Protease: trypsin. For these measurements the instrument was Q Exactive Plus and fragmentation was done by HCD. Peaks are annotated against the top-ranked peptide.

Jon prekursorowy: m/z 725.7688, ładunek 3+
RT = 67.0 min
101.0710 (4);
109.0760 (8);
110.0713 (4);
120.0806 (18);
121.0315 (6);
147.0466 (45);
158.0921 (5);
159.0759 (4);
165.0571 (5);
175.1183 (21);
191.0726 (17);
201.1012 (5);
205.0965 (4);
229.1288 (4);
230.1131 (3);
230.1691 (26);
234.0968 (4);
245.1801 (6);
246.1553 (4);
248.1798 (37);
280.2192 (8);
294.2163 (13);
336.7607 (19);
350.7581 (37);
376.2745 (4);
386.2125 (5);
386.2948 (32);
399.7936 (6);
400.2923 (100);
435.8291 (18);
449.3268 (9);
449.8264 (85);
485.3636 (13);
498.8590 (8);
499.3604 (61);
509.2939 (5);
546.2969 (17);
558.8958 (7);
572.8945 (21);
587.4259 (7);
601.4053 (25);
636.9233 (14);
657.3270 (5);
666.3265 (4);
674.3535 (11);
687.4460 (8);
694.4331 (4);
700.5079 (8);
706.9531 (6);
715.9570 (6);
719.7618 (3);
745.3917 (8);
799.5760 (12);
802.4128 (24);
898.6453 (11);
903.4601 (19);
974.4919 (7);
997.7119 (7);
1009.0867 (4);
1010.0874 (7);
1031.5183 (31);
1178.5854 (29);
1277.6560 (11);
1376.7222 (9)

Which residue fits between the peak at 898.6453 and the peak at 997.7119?
Here the gap is 99.0666, a match for valine (V) with its residue mass of 99.0684.

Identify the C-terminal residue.
R, arginine.

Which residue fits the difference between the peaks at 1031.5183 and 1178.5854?
Delta = 147.0671; match: phenylalanine (F) (residue mass 147.0684).

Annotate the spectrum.
175.1183 -> y1, 246.1553 -> y2, 546.2969 -> y6, 674.3535 -> y7, 745.3917 -> y8, 802.4128 -> y9, 903.4601 -> y10, 974.4919 -> y11, 1031.5183 -> y12, 1178.5854 -> y13, 1277.6560 -> y14, 1376.7222 -> y15, 587.4259 -> b1, 294.2163 -> b1(2+), 700.5079 -> b2, 350.7581 -> b2(2+), 799.5760 -> b3, 400.2923 -> b3(2+), 898.6453 -> b4, 449.8264 -> b4(2+), 997.7119 -> b5, 499.3604 -> b5(2+), 572.8945 -> b6(2+), 601.4053 -> b7(2+), 636.9233 -> b8(2+), 687.4460 -> b9(2+), 715.9570 -> b10(2+), 158.0921 -> y1-NH3, 229.1288 -> y2-NH3, 657.3270 -> y7-NH3, 706.9531 -> b10-H2O(2+), 719.7618 -> parent-H2O(3+), 159.0759 -> internal TG, 205.0965 -> internal FG, 230.1131 -> internal GAT, 101.0710 -> imm(Q), 120.0806 -> imm(F), 230.1691 -> intact tag

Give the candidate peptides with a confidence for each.
(tmt)-K(tmt)LVVVFGATGAQGGSVAR (prob. 99%)